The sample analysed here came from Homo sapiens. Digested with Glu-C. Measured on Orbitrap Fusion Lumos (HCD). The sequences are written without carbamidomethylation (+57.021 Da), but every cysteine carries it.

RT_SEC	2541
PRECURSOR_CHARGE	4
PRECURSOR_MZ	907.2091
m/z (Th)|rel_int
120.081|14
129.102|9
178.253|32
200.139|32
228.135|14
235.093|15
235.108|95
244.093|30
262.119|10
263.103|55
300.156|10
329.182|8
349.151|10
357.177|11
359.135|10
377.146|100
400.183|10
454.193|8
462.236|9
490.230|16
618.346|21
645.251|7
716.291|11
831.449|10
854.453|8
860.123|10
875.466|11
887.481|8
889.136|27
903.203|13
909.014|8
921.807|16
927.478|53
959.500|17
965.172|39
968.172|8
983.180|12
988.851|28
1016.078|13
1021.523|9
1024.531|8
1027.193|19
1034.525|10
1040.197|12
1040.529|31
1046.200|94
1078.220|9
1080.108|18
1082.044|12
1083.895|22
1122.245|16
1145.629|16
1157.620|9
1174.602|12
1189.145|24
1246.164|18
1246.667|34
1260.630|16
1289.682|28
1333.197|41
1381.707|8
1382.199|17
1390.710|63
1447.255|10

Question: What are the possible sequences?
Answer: {"DFNLGDALDSSNSMQTIQKTTTRRIVDGKVVSE": "99%"}

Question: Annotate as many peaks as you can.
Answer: {"120.081": "imm F", "200.139": "int(NL-CO)", "228.135": "int(NL)", "235.093": "y(2)", "235.108": "a(2)", "244.093": "int(GDA)", "262.119": "int(FN)", "263.103": "b(2)", "300.156": "int(DAL)", "349.151": "a(3)", "357.177": "int(LGDA)", "359.135": "b(3)-H2O", "377.146": "b(3)", "400.183": "int(NLGD)", "462.236": "a(4)", "490.230": "b(4)", "618.346": "y(6)", "645.251": "b(6)-NH3", "716.291": "b(7)-NH3", "860.123": "y(23)+++", "889.136": "y(24)+++", "909.014": "y(16)++", "927.478": "y(25)+++", "988.851": "y(27)+++", "1016.078": "y(18)++", "1027.193": "y(28)+++", "1046.200": "y(29)+++", "1080.108": "y(19)++", "1083.895": "y(30)+++", "1145.629": "y(20)++", "1189.145": "y(21)++", "1246.164": "y(22)++", "1246.667": "y(22)++ isotope", "1289.682": "y(23)++", "1333.197": "y(24)++", "1381.707": "y(25)-H2O++", "1382.199": "y(25)-NH3++", "1390.710": "y(25)++"}